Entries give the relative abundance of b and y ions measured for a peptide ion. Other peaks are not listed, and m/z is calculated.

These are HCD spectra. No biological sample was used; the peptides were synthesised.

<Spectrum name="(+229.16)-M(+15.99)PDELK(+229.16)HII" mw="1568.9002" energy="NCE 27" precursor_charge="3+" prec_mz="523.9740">
<x>245.186 370.255 377.206 382.245 426.797 491.318 589.285 594.839 597.358 663.368 718.328 739.503</x>
<ab>17 5 5 21 12 45 26 100 7 79 10 5</ab>
<label>"y2" "y4^2" "b1" "y3" "y5^2" "y6^2" "b3" "b6^2" "y8^2" "b7^2" "b4" "y4"</label>
</Spectrum>

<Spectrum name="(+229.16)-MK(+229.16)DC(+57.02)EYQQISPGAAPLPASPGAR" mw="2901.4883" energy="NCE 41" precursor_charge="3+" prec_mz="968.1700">
<x>175.119 246.156 303.178 328.180 359.738 361.211 400.230 417.251 487.262 497.267 558.299 561.788 643.320 655.352 707.349 718.469 745.410 768.436 771.378 827.920 833.496 865.489 871.436 936.526 993.526 1007.563 1064.585 1122.569 1124.579 1161.637 1248.670 1285.632 1361.754 1413.691 1489.812 1541.749</x>
<ab>37 4 3 5 5 16 52 100 19 19 10 90 55 76 81 9 2 9 37 3 33 72 2 19 5 9 18 23 4 52 29 11 8 11 2 4</ab>
<label>"y1" "y2" "y3" "y7^2" "b2^2" "b1" "y4" "b3^2" "y5" "b4^2" "y6" "b5^2" "b6^2" "y7" "b7^2" "b2" "y16^2" "y8" "b8^2" "b9^2" "b3" "y9" "b10^2" "y10" "b4" "y11" "y12" "b5" "b16^2" "y13" "y14" "b6" "y15" "b7" "y16" "b8"</label>
</Spectrum>

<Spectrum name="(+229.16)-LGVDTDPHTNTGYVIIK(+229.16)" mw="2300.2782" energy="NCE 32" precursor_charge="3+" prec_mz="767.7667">
<x>343.254 376.276 400.276 489.360 499.344 532.782 583.306 602.444 614.371 640.328 687.901 690.852 701.512 715.419 719.362 736.427 800.894 830.446 850.428 864.576 906.970 921.597 927.498 1022.645 1064.557 1136.688 1237.735</x>
<ab>5 20 2 15 4 7 4 18 11 2 7 2 12 3 4 34 4 100 4 5 1 11 4 6 3 8 11</ab>
<label>"b1" "y1" "b2" "y2" "b3" "b8^2" "b9^2" "y3" "b4" "b10^2" "y10^2" "b11^2" "y4" "b5" "b12^2" "y11^2" "b13^2" "b6" "b14^2" "y5" "b15^2" "y6" "b7" "y7" "b8" "y8" "y9"</label>
</Spectrum>

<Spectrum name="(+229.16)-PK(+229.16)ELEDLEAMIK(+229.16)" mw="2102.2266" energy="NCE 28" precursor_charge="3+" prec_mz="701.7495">
<x>310.704 342.744 376.276 407.265 463.807 489.360 528.329 585.842 620.400 642.384 691.437 706.906 742.424 807.944 820.480 864.486 933.564 1048.591 1177.634</x>
<ab>1 2 37 15 10 29 17 100 22 33 22 56 43 19 9 9 12 3 1</ab>
<label>"y3^2" "b2^2" "y1" "b3^2" "b4^2" "y2" "b5^2" "b6^2" "y3" "b7^2" "y4" "b8^2" "b9^2" "b10^2" "y5" "b11^2" "y6" "y7" "y8"</label>
</Spectrum>

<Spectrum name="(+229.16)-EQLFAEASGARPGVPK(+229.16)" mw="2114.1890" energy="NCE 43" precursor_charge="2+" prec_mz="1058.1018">
<x>359.213 376.276 473.328 487.271 600.355 726.471 747.424 818.461 947.504 1010.631 1018.541 1105.573 1168.700 1297.743 1368.780 1515.848</x>
<ab>62 12 100 80 40 31 25 17 14 7 11 5 17 8 10 14</ab>
<label>"b1" "y1" "y2" "b2" "b3" "y5" "b4" "b5" "b6" "y8" "b7" "b8" "y10" "y11" "y12" "y13"</label>
</Spectrum>

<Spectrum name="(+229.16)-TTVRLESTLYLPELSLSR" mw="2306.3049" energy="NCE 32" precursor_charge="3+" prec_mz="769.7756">
<x>175.119 262.151 331.218 344.221 375.235 400.763 401.227 432.266 457.769 462.267 465.285 508.801 531.334 559.324 575.351 615.866 697.398 704.394 753.940 801.446 802.466 866.988 914.531 923.530 938.531 967.046 989.054 1067.104 1077.594 1190.678 1230.725 1291.726 1378.758 1393.789 1506.873 1620.884</x>
<ab>21 2 3 11 2 1 23 6 4 5 21 4 3 12 26 31 62 9 85 100 47 29 20 7 2 10 5 8 45 7 6 4 9 11 10 2</ab>
<label>"y1" "y2" "b1" "b4^2" "y3" "b5^2" "y7^2" "b2" "y8^2" "y4" "b6^2" "b7^2" "b3" "b8^2" "y5" "b9^2" "b10^2" "y6" "b11^2" "y7" "b12^2" "b13^2" "y8" "b14^2" "y16^2" "b15^2" "y17^2" "b17^2" "y9" "y10" "b9" "y11" "y12" "b10" "b11" "y14"</label>
</Spectrum>

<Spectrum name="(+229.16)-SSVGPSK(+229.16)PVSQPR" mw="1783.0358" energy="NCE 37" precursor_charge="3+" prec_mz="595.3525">
<x>175.119 272.172 317.202 342.195 400.230 404.234 487.262 503.303 520.824 551.337 560.324 564.340 586.331 599.863 612.867 641.377 649.398 657.377 683.383 690.912 692.914 734.428 744.409 756.943 805.469 1040.641 1101.667 1224.726 1281.748</x>
<ab>14 19 17 1 4 24 12 26 8 100 31 2 5 4 25 49 26 1 63 18 30 30 6 42 20 2 1 5 9</ab>
<label>"y1" "y2" "b1" "y6^2" "y3" "b2" "y4" "b3" "y7^2" "b7^2" "b4" "y8^2" "y5" "b8^2" "y9^2" "y10^2" "b9^2" "b5" "y6" "y11^2" "b10^2" "y12^2" "b6" "b11^2" "b12^2" "y7" "b7" "y9" "y10"</label>
</Spectrum>

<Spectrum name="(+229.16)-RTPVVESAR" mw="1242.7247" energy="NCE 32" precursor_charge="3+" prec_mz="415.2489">
<x>175.119 193.639 244.163 246.156 333.188 342.224 391.758 456.279 462.231 499.795 535.314 561.299 660.367 683.440 757.420 858.468</x>
<ab>40 21 10 5 42 13 13 42 63 51 19 100 16 7 58 9</ab>
<label>"y1" "b1^2" "b2^2" "y2" "y3" "b4^2" "b5^2" "b6^2" "y4" "b7^2" "b8^2" "y5" "y6" "b4" "y7" "y8"</label>
</Spectrum>

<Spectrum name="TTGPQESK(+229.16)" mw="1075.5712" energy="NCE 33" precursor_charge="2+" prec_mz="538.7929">
<x>203.103 360.708 376.276 409.234 437.745 463.308 488.269 592.350 720.409 817.462 874.483</x>
<ab>7 6 35 96 57 100 6 76 29 9 21</ab>
<label>"b2" "y4^2" "y1" "y5^2" "y6^2" "y2" "y7^2" "y3" "y4" "y5" "y6"</label>
</Spectrum>

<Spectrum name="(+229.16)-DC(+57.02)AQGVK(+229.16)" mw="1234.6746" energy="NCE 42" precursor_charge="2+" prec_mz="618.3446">
<x>345.197 376.276 475.344 505.228 532.366 576.265 660.424 704.323 731.461 761.345 860.413 891.492</x>
<ab>61 100 13 41 50 31 13 56 20 46 35 31</ab>
<label>"b1" "y1" "y2" "b2" "y3" "b3" "y4" "b4" "y5" "b5" "b6" "y6"</label>
</Spectrum>

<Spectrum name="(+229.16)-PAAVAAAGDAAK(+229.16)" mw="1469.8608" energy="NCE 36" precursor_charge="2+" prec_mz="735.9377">
<x>327.223 376.276 398.260 447.313 469.297 518.350 568.366 633.377 639.403 690.398 710.440 761.435 781.477 832.473 838.498 903.510 953.525 1002.578 1024.562 1073.615 1095.600 1144.652</x>
<ab>2 50 57 23 100 94 75 9 56 32 41 30 22 31 6 42 29 19 9 12 6 5</ab>
<label>"b1" "y1" "b2" "y2" "b3" "y3" "b4" "y4" "b5" "y5" "b6" "y6" "b7" "y7" "b8" "y8" "b9" "y9" "b10" "y10" "b11" "y11"</label>
</Spectrum>